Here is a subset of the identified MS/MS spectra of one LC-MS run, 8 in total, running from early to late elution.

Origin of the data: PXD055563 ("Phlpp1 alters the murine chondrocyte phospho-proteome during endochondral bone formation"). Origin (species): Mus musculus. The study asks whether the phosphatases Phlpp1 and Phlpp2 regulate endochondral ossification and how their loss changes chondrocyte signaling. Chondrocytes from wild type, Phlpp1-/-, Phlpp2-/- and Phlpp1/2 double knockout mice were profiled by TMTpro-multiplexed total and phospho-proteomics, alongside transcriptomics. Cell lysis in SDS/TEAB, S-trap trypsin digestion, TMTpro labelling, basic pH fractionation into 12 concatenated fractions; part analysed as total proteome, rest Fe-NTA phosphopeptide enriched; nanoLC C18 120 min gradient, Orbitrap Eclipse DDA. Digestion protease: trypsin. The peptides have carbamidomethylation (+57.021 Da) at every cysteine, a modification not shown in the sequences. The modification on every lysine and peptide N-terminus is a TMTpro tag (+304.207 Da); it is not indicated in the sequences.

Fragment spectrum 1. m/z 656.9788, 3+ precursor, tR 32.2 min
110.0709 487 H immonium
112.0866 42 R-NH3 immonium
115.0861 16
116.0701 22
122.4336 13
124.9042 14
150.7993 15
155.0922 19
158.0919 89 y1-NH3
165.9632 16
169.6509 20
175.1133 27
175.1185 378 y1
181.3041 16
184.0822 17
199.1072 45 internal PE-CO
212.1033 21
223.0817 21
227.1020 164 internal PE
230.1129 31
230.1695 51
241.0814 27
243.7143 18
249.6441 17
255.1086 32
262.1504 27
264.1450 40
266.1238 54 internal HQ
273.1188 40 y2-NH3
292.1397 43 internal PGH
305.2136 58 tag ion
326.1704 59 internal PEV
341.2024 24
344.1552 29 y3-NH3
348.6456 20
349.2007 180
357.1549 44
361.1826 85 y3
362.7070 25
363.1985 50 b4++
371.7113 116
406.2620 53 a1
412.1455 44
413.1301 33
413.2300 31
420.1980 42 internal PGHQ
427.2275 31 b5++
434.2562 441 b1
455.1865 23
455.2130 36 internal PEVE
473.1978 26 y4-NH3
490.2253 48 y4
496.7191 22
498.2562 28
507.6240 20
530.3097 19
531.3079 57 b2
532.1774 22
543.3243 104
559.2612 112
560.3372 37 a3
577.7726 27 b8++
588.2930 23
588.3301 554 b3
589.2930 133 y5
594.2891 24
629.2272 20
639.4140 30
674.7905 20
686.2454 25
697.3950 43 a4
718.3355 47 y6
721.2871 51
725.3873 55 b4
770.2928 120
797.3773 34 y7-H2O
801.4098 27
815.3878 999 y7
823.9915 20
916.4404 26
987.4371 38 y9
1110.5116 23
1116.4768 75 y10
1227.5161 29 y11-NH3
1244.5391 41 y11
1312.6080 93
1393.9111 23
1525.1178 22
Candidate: EPGHQEGDPEVEADR (confidence 99%)
Theoretical neutral mass: 1967.9146 Da | Explained intensity: 70%

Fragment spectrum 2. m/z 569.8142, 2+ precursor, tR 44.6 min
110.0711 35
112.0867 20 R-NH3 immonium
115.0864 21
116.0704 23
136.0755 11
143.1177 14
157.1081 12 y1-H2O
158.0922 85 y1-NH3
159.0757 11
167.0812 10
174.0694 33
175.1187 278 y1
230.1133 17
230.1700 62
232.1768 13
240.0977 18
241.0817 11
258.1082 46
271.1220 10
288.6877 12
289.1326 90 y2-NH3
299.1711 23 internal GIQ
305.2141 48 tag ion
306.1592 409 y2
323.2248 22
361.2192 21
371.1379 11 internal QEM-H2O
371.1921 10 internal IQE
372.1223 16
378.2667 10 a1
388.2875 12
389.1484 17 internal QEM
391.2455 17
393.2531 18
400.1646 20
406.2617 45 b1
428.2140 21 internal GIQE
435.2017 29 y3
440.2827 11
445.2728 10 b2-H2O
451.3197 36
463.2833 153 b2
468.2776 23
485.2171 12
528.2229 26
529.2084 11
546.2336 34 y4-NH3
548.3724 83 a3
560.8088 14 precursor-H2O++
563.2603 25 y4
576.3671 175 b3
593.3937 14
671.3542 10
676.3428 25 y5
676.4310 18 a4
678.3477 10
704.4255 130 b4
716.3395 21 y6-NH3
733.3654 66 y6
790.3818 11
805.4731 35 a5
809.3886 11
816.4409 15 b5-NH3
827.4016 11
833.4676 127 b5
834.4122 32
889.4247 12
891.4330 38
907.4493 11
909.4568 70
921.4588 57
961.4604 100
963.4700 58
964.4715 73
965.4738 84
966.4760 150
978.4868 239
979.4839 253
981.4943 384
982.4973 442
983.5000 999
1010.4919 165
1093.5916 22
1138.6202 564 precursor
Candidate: TGIQEMR (confidence 99%)
Theoretical neutral mass: 1137.6137 Da | Explained intensity: 40%

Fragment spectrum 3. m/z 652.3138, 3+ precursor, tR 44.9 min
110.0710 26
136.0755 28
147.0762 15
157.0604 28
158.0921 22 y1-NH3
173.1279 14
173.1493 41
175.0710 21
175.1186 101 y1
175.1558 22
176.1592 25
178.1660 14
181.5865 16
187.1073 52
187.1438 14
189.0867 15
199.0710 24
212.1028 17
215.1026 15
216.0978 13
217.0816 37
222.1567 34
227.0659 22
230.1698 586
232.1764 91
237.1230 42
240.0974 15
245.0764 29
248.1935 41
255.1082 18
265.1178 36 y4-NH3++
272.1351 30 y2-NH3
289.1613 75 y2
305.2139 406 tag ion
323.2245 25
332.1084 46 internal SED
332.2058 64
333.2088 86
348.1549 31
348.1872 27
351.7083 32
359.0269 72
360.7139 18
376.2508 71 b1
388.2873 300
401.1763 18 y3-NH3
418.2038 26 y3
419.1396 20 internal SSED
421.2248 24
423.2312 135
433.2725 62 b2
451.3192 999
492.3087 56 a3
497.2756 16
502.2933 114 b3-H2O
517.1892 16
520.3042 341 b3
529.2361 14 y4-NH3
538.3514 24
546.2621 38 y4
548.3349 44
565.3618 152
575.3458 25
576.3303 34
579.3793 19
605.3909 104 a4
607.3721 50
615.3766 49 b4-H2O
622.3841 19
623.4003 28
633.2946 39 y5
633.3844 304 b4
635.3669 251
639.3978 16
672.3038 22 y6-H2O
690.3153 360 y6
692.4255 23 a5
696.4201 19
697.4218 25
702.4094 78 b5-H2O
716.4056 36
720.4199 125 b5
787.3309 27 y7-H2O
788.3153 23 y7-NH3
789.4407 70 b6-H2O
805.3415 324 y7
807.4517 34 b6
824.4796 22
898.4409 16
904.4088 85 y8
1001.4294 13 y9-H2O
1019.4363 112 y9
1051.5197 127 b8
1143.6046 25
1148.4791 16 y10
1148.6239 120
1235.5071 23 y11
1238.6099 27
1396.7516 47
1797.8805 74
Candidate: AGSLSSEDVDGSQENR (confidence 99%)
Theoretical neutral mass: 1953.9200 Da | Explained intensity: 45%

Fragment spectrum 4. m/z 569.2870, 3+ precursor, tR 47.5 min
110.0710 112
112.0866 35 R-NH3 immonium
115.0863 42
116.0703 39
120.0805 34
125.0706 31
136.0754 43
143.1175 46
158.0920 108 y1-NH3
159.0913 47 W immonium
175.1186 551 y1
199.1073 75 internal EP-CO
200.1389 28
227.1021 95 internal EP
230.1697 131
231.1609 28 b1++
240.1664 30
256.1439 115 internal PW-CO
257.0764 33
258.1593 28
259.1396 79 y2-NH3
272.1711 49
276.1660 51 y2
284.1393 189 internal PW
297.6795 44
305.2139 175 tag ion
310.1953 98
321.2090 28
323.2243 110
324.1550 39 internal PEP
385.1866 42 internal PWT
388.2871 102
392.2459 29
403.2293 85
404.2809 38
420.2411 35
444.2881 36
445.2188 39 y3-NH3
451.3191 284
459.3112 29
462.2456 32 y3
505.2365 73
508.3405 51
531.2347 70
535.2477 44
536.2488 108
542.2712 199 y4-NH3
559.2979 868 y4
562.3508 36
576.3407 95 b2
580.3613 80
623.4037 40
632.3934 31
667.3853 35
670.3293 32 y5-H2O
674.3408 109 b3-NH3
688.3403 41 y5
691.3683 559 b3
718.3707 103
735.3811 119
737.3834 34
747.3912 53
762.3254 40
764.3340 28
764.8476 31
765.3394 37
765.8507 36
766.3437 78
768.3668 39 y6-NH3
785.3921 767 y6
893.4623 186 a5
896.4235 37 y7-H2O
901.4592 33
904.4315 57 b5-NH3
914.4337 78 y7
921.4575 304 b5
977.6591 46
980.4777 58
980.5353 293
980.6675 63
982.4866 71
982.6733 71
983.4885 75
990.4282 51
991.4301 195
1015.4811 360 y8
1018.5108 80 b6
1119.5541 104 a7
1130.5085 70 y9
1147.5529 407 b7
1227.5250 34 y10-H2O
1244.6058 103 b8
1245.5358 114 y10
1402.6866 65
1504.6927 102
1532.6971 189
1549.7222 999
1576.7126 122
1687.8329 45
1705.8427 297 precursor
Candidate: RDDTEPEPWTR (confidence 99%)
Theoretical neutral mass: 1704.8392 Da | Explained intensity: 56%

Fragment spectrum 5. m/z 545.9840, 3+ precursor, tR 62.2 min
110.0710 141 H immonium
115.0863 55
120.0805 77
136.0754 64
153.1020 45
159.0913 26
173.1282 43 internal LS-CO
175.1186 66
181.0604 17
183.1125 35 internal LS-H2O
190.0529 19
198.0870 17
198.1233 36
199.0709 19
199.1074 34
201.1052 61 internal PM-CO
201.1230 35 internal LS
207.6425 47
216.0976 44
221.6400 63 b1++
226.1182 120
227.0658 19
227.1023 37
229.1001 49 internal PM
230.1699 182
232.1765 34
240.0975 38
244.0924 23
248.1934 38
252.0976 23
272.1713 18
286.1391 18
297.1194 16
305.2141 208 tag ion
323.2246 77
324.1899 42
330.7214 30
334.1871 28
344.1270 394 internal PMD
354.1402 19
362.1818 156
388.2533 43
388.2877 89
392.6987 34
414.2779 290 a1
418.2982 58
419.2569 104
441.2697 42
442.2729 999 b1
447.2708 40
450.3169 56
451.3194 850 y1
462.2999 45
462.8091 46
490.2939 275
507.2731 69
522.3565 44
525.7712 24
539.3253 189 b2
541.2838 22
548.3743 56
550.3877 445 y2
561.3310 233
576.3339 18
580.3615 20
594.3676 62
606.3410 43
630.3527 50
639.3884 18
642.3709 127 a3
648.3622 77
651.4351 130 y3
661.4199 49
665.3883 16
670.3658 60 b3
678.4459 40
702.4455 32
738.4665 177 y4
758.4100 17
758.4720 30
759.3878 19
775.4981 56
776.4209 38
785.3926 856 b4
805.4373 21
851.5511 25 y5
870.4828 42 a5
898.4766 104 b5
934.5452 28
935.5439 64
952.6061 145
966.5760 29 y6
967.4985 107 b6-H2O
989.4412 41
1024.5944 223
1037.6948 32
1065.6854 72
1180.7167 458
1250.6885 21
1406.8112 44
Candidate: HPMDLSTVK (confidence 99%)
Theoretical neutral mass: 1634.9311 Da | Explained intensity: 55%

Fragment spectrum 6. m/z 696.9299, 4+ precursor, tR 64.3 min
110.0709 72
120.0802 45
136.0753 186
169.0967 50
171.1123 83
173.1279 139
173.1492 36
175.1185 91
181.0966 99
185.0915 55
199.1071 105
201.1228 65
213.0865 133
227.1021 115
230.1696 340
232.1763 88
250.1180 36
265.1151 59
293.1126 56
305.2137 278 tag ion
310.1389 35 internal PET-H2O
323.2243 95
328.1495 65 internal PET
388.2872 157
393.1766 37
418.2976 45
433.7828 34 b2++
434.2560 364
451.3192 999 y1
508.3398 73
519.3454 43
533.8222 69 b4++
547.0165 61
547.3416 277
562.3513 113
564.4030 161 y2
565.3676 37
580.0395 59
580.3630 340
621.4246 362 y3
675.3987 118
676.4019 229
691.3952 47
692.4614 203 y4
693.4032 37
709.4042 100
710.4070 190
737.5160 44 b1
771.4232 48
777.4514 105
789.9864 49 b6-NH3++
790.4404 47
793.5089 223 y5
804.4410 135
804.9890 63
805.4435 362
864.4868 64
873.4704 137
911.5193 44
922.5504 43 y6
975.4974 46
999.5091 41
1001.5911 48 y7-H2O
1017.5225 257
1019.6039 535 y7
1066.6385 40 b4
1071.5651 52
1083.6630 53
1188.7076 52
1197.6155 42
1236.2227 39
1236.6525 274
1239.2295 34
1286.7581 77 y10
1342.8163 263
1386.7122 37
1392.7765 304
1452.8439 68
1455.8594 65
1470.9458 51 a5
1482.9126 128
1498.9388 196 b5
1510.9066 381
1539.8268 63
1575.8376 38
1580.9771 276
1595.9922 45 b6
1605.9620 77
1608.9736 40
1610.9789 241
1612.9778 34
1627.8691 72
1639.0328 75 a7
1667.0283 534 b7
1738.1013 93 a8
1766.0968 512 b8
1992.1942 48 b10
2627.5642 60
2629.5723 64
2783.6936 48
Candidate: KEAEKPAVPETAGIK (confidence 99%)
Theoretical neutral mass: 2783.6903 Da | Explained intensity: 36%

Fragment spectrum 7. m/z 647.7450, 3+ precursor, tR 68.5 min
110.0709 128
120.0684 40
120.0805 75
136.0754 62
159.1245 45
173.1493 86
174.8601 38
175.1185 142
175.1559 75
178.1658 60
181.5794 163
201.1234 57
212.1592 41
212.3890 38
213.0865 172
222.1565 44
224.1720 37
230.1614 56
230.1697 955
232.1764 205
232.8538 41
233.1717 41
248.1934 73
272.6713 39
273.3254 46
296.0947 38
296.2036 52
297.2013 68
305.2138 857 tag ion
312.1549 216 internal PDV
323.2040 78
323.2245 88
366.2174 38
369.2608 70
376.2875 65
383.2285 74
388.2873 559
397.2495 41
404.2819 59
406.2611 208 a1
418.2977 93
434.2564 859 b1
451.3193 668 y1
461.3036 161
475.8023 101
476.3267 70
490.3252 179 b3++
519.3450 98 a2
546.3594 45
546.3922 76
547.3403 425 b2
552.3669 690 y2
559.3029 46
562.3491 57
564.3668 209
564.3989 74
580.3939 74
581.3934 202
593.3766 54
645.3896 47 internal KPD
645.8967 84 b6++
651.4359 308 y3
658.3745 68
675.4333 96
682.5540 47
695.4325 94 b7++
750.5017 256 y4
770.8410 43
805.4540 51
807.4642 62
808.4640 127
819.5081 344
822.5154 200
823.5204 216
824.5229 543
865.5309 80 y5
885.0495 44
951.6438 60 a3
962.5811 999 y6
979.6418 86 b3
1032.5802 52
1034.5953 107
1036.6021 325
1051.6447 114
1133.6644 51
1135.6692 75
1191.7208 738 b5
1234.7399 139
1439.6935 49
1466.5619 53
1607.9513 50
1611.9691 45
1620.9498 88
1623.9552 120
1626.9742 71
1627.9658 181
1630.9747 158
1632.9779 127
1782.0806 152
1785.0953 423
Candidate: ELKPDVVTK (confidence 99%)
Theoretical neutral mass: 1940.2128 Da | Explained intensity: 42%

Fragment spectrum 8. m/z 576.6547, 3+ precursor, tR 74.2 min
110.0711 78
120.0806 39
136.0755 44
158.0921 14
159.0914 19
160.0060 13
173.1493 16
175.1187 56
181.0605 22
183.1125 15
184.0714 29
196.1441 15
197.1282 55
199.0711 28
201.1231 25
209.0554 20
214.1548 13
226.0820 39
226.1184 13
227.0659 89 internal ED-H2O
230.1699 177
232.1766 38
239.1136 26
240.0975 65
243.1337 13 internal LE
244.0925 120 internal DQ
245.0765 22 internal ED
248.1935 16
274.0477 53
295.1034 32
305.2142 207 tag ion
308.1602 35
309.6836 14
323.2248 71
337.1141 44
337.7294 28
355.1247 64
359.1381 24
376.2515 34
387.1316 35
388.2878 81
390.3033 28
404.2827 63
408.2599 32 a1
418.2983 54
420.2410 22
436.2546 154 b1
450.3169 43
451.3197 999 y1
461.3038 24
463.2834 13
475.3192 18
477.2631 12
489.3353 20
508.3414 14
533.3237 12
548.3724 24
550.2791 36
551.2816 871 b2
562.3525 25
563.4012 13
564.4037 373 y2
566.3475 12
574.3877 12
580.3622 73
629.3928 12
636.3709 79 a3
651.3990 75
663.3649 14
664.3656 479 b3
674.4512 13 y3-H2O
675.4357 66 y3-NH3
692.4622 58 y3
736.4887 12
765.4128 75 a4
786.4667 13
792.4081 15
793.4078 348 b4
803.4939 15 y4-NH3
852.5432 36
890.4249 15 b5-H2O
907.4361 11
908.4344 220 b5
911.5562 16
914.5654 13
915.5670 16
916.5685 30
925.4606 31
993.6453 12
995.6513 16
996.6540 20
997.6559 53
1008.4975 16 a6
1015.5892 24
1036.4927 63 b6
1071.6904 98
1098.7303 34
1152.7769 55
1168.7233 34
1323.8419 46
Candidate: MDLEDQQIK (confidence 99%)
Theoretical neutral mass: 1726.9421 Da | Explained intensity: 63%